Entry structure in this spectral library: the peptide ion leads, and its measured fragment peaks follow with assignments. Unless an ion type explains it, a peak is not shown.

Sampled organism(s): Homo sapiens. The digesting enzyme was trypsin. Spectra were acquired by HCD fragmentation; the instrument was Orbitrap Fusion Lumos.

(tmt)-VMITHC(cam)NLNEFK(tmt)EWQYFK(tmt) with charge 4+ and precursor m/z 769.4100
674.411   10000 b_4
110.071   7007 immonium H
230.170   5791 whole tag
573.364   5156 b_3
376.276   4895 y_1
686.407   4492 y_3
460.280   4468 b_2
939.001   4150 y_10^2+
523.343   3772 y_2
543.275   3772 b_7^2+
817.459   3311 y_8^2+
656.399   3152 b_4-H2O
995.548   2788 y_11^2+
406.239   2612 b_5^2+
1132.574   2568 y_13^2+
486.253   2408 b_6^2+
1052.561   2245 y_12^2+
814.464   2185 y_4
329.239   2126 b_1
599.817   1890 b_8^2+
1129.582   1862 y_6
1000.542   1826 y_5
811.467   1802 b_5
721.359   1442 b_10^2+
397.234   1311 b_5-H2O^2+
656.838   1271 b_9^2+
120.080   1250 immonium F
649.357   1125 b_12^3+
881.986   1122 y_9^2+
1124.057   1097 y_13-NH3^2+
743.926   1065 y_7^2+
765.154   1060 precursor-NH3^4+
136.075   1042 immonium Y
765.411   1005 precursor-NH3^4+ isotope
692.363   995 b_13^3+
783.469   991 a_5
793.460   979 b_5-H2O
1044.045   879 y_12-NH3^2+
432.281   867 a_2
930.488   858 y_10-NH3^2+
873.471   842 y_9-NH3^2+
275.079   808 int. C(cam)N
Confidence: 0.99

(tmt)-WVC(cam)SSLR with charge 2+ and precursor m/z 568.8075
230.170   10000 whole tag
175.119   8696 y_1
849.411   7832 b_5
721.365   5291 y_6
416.251   4192 b_1
515.317   3949 b_2
762.380   3360 b_4
831.401   3302 b_5-H2O
675.348   3034 b_3
622.297   2557 y_5
559.803   2187 precursor-H2O^2+
821.414   2002 a_5
158.092   1866 y_1-NH3
271.177   1704 y_2-NH3
388.256   1612 a_1
744.369   1121 b_4-H2O
647.353   1035 a_3
605.269   1005 y_5-NH3
462.266   959 y_4
288.203   822 y_2
944.486   798 b_6-H2O
159.092   723 immonium W
734.383   719 a_4
375.235   659 y_3
487.324   543 a_2
133.043   498 immonium C(cam)
Confidence: 0.99

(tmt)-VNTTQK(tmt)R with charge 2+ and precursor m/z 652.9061
644.393   10000 precursor-NH3^2+
230.170   2908 whole tag
976.573   2255 y_6
643.903   1340 precursor-H2O^2+
329.239   1264 b_1
175.119   1026 y_1
301.244   970 a_1
959.547   749 y_6-NH3
565.848   644 b_6^2+
862.529   512 y_5
443.281   510 b_2
761.484   352 y_4
773.437   345 b_5
544.331   340 b_3
645.380   245 b_4
660.428   208 y_3
488.792   191 y_6^2+
516.339   180 a_3
845.501   179 y_5-NH3
515.350   161 y_2-NH3
Confidence: 0.99

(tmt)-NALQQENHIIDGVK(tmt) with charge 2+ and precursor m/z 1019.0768
532.365   10000 y_3
1010.574   5453 precursor-NH3^2+
376.276   4121 y_1
415.250   4047 b_2
1164.596   3752 b_8
760.477   3727 y_5
528.334   3466 b_3
1505.785   3298 b_11
230.170   3239 whole tag
647.392   3233 y_4
913.495   2804 b_6
656.392   2435 b_4
1027.537   2293 b_7
784.450   2175 b_5
873.560   2068 y_6
344.213   1879 b_1
1010.067   1786 precursor-H2O^2+
1277.682   1578 b_9
387.254   1387 a_2
1136.602   1276 a_8
1124.661   1043 y_8
1381.764   1017 y_10
582.798   1009 b_8^2+
1390.751   913 b_10
1253.713   753 y_9
1509.813   701 y_11
475.345   666 y_2
1249.688   609 a_9
1492.798   604 y_11-NH3
628.397   595 a_4
639.341   572 b_9^2+
1147.574   540 b_8-NH3
781.906   540 b_12^2+
753.395   531 b_11^2+
Confidence: 0.99

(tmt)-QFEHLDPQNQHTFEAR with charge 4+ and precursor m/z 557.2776
634.342   10000 b_3
110.071   9546 immonium H
500.260   6997 b_6^2+
386.204   5747 b_4^2+
623.318   5254 y_5
246.156   3752 y_2
358.230   2913 b_1
760.377   2815 y_6
999.514   2812 b_6
505.299   2593 b_2
522.268   2551 y_4
771.401   2223 b_4
614.299   2191 y_10^2+
230.170   2080 whole tag
175.118   1884 y_1
226.118   1637 int. PQ
1002.478   1392 y_8
606.344   1346 a_3
340.162   1337 int. PQN
605.789   1121 y_10-NH3^2+
888.433   833 y_7
120.080   817 immonium F
468.221   812 int. PQNQ
612.818   764 b_8^2+
742.368   718 y_6-H2O
375.200   705 y_3
357.188   693 y_3-H2O
477.303   680 a_2
884.486   665 b_5
669.840   639 b_9^2+
871.414   636 y_7-NH3
985.459   630 y_8-NH3
366.177   610 int. HLD
330.233   583 a_1
371.687   538 y_6-H2O^2+
158.092   511 y_1-NH3
733.869   501 b_10^2+
198.123   483 int. PQ-CO
229.128   425 y_2-NH3
251.149   399 int. HL
442.745   388 b_5^2+
Confidence: 0.99